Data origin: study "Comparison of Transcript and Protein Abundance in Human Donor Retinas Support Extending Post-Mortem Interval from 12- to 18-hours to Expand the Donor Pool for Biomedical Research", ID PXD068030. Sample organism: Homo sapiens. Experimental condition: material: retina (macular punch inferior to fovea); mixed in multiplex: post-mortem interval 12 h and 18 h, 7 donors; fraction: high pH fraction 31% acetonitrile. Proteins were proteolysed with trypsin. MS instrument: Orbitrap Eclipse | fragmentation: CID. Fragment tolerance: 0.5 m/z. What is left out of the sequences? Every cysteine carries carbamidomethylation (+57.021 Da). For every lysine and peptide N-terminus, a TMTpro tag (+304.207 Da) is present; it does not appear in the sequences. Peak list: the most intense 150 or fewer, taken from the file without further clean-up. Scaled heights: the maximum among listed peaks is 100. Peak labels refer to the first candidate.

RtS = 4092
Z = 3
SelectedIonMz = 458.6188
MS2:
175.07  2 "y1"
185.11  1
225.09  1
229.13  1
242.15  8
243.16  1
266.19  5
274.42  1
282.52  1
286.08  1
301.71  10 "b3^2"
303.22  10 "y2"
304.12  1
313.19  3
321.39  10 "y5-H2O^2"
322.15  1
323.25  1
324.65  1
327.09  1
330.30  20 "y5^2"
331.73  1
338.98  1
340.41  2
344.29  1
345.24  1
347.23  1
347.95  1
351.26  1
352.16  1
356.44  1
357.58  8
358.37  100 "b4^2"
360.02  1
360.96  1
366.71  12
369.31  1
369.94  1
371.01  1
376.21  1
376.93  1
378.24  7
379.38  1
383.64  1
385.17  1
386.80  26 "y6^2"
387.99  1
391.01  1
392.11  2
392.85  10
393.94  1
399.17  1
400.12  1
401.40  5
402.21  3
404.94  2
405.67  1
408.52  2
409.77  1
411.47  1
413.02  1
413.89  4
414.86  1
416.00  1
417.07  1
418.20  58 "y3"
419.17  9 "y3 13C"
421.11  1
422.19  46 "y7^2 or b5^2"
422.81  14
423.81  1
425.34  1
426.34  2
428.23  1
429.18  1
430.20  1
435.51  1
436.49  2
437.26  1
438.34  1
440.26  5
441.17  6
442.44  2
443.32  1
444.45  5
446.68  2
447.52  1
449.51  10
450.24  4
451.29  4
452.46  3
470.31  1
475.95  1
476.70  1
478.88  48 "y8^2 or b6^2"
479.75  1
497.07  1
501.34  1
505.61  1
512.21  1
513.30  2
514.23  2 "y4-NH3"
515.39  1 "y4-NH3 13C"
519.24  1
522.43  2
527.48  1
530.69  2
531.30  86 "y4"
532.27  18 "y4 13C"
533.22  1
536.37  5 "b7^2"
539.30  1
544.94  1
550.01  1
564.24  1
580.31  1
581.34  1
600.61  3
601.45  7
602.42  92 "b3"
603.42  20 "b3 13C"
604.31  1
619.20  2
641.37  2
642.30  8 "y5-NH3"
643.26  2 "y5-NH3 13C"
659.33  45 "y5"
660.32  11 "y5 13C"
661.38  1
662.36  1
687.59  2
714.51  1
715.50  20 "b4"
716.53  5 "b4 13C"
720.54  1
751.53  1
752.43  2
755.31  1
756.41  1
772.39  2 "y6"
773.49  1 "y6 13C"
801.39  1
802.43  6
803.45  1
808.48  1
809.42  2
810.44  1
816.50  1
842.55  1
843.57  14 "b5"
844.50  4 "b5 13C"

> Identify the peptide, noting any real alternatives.
LLALQLDQR (prob. 99%)